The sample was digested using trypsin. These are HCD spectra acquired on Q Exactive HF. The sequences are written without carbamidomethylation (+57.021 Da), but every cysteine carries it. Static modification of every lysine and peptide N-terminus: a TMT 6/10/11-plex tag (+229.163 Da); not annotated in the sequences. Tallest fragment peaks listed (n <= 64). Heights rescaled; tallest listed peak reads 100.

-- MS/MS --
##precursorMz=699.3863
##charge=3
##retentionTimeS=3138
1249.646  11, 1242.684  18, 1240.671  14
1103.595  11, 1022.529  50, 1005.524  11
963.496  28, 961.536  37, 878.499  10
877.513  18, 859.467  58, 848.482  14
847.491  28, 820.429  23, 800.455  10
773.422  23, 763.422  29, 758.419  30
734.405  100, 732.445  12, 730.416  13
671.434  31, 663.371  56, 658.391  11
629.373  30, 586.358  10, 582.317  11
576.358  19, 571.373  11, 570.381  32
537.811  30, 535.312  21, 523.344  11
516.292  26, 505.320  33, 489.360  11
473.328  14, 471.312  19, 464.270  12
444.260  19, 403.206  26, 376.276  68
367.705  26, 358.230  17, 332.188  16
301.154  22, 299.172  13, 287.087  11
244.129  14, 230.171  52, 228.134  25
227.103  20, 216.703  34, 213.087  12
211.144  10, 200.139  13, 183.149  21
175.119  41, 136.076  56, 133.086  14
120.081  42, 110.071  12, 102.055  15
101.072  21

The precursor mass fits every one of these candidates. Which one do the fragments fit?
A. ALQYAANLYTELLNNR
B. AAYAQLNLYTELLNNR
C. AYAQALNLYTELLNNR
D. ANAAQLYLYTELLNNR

AYAQALNLYTELLNNR, candidate C. For the b and y ions, the match counts are 10 for A, 12 for B, 14 for C and 8 for D.

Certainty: very strong, 99%
Ions assigned: 175.119 is y1 | 403.206 is y3 | 516.292 is y4 | 629.373 is y5 | 758.419 is y6 | 859.467 is y7 | 1022.529 is y8 | 1249.646 is y10 | 464.270 is b2 | 535.312 is b3 | 663.371 is b4 | 734.405 is b5 | 847.491 is b6 | 961.536 is b7 | 299.172 is internal ALN | 101.072 is Q immonium | 102.055 is E immonium | 136.076 is Y immonium | 230.171 is tag ion